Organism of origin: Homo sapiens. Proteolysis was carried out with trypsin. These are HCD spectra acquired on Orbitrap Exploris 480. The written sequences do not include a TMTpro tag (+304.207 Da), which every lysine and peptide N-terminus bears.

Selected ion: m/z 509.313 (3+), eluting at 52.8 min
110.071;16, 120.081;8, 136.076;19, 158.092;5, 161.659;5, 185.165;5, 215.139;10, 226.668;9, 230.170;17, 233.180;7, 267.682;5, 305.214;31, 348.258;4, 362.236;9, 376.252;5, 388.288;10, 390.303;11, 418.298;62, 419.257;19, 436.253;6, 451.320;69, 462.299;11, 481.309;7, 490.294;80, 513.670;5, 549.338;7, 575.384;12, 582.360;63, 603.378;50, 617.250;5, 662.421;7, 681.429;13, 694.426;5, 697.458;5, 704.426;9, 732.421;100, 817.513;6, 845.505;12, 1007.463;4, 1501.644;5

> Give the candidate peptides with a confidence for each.
NALEIVMK - firm, 99%

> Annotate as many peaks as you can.
- cleaved tag, 305.21
- b1, 419.26
- y1, 451.32
- a2, 462.30
- b2, 490.29
- a3, 575.38
- y2, 582.36
- b3, 603.38
- y3, 681.43
- a4, 704.43
- b4, 732.42
- a5, 817.51
- b5, 845.51